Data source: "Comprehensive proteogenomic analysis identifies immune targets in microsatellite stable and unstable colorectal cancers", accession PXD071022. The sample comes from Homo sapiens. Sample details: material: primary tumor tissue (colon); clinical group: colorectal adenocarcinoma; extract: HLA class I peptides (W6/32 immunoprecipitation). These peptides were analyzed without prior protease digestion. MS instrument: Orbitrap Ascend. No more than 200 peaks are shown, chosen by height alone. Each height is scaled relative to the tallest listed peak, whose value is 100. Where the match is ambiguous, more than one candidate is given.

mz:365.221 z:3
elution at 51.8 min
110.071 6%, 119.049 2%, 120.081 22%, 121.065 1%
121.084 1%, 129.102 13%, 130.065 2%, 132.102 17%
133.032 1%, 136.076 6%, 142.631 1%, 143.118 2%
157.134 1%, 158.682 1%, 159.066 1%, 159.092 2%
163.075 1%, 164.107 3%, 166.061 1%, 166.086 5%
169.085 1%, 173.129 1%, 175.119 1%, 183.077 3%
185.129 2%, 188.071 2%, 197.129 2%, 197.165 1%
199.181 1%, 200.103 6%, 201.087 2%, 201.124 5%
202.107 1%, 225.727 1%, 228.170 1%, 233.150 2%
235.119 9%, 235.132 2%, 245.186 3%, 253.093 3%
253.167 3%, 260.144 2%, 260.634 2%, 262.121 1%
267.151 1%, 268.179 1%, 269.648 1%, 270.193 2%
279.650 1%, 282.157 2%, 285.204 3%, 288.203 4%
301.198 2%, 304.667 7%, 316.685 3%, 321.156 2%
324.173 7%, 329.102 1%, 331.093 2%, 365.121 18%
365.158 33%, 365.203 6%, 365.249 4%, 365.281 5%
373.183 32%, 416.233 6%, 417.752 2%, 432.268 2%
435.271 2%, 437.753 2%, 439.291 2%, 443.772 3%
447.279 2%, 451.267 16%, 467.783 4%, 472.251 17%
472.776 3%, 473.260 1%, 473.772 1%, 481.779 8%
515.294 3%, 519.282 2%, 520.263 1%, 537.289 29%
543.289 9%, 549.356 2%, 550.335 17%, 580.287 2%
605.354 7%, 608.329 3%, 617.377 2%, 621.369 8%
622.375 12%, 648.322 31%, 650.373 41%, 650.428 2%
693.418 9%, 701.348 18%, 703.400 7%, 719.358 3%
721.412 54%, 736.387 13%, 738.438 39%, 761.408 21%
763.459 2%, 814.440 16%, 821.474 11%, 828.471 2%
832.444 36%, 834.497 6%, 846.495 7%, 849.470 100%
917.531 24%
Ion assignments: 132.102 is y1 | 245.186 is y2 | 285.204 is b2 | 537.289 is b4 | 650.373 is b5 | 721.412 is b6 | 849.470 is b7 | 481.779 is b8 2+ | 268.179 is b2-NH3 | 519.282 is b4-H2O | 520.263 is b4-NH3 | 260.144 is b4-H2O 2+ | 260.634 is b4-NH3 2+ | 316.685 is b5-H2O 2+ | 703.400 is b6-H2O | 832.444 is b7-NH3 | 416.233 is b7-H2O 2+ | 472.776 is b8-H2O 2+ | 622.375 is a5 | 693.418 is a6 | 821.474 is a7 | 110.071 is imm. H
Assignment: KRHDIAQLI 0.99
PTMs: none
Calculated mass: 1092.6404 Da
Matched intensity: 40%
Organism: Homo sapiens
Residues the ladder does not order: K1-R2, H3-D4